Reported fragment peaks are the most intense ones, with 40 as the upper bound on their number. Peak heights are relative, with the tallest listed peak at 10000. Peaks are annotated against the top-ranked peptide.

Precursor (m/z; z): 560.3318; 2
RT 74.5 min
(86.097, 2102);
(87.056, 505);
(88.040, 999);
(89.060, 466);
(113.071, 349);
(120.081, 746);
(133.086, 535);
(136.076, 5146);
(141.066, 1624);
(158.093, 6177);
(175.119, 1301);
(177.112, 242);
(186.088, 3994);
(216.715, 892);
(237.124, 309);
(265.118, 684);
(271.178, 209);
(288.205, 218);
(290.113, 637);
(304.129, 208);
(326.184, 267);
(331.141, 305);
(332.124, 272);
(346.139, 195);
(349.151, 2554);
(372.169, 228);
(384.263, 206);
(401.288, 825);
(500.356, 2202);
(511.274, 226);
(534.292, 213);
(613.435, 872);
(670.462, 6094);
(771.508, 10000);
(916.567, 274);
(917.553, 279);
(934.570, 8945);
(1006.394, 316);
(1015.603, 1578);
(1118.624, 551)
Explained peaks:
| m/z | ion |
|---|---|
| 175.119 | y1 +R |
| 288.205 | y2 +L |
| 401.288 | y3 +L |
| 500.356 | y4 +V |
| 613.435 | y5 +I |
| 670.462 | y6 +G |
| 771.508 | y7 +T |
| 934.570 | y8 +Y |
| 186.088 | b2 +NA |
| 349.151 | b3 +Y |
| 271.178 | y2-NH3 |
| 384.263 | y3-NH3 |
| 916.567 | y8-H2O |
| 917.553 | y8-NH3 |
| 331.141 | b3-H2O |
| 332.124 | b3-NH3 |
| 87.056 | a1 |
| 158.093 | a2 |
| 237.124 | internal YT-CO |
| 265.118 | internal YT |
| 86.097 | imm L/I |
| 136.076 | imm Y |
Potential peptides:
1. NAYTGIVLLR (secure)
PTMs: none
Molecular formula: C51H86N14O14
Precursor error: +3.8 ppm
Matched intensity: 84%
Cleavages seen: 8 of 9
From protein: Ribonuclease P/MRP protein subunit POP5 (POP5, Q969H6)
Position in protein: 59-68
Order taken from the database: N1-A2

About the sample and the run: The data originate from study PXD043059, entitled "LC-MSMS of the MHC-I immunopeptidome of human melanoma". This one is from Homo sapiens. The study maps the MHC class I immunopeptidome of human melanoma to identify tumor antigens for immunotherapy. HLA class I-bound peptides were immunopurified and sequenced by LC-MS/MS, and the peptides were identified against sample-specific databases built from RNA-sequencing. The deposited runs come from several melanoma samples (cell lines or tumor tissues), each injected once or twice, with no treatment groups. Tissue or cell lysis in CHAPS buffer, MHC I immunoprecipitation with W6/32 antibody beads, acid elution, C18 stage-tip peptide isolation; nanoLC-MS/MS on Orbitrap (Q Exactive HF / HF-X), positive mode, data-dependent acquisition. Recorded for this sample: extract: MHC class I immunoprecipitated peptides. No protease was added before measurement.